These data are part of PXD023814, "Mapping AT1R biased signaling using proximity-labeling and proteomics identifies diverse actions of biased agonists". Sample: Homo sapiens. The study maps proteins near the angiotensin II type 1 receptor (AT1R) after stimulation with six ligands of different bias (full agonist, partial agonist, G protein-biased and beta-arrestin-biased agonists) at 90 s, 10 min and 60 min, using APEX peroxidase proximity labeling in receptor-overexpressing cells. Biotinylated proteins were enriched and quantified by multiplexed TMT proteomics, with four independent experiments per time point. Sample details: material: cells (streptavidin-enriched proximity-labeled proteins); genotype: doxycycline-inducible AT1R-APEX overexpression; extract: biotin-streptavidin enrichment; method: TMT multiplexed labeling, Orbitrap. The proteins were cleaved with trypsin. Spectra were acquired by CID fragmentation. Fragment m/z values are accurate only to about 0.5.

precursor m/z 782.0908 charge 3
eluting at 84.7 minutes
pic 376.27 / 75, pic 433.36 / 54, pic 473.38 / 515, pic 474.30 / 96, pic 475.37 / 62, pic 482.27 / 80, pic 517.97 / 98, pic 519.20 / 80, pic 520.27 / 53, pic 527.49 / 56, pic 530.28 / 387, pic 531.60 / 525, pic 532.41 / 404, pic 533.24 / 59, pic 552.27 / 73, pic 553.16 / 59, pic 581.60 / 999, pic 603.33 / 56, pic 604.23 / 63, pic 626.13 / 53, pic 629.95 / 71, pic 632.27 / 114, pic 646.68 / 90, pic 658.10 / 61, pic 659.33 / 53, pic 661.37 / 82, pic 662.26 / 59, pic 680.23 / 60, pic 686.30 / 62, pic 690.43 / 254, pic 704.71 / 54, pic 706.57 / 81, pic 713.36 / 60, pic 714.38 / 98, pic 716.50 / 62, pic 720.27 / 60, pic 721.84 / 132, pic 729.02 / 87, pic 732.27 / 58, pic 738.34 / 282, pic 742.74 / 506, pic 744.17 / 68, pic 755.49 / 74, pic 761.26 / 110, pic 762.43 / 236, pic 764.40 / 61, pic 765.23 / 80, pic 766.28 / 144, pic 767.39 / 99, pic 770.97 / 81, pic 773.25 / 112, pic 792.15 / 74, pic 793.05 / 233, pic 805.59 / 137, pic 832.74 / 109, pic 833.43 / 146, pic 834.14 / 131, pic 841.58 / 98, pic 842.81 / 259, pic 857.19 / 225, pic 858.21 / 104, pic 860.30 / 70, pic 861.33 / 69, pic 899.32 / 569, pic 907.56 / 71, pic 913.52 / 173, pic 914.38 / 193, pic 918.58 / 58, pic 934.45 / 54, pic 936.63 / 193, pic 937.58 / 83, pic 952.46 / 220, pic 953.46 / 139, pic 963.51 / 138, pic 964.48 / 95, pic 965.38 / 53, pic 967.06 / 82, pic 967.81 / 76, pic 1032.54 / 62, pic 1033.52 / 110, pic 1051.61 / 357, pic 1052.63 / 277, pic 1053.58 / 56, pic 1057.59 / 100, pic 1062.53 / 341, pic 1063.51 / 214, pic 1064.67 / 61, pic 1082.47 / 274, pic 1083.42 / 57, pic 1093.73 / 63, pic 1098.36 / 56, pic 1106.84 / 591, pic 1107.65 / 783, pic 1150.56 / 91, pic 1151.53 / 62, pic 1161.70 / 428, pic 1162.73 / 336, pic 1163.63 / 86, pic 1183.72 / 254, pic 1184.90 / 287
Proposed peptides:
1. [TMT6plex]-GEELFTGVVPILVELDGDVN: 0.90
Calculated mass: 2343.2412 Da | Mass error: +4.0 ppm | Matched intensity: 30% | Cleavages seen: 10 of 19 | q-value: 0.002 | Protein match: Green fluorescent protein (GFP, P42212) | Precursor neutral mass: 2343.251 Da | Termini: one end was not made by the enzyme | Order not fixed by the main ion series: G1-F5, T6-G7, D16-V19
Explained peaks: y(6) 632.27, y(7) +E 761.26, y(8) +V 860.30, y(11) +PIL 1183.72, b(5) 805.59, b(7) +TG 963.51, b(8) +V 1062.53, b(9) +V 1161.70, b(9)++ 581.60, b(10)++ +P 629.95, b(12)++ +IL 742.74, b(14)++ +VE 857.19, b(15)++ +L 913.52, b(19)++ 1106.84, b(7) M+1 964.48, b(8) M+1 1063.51, b(9) M+1 1162.73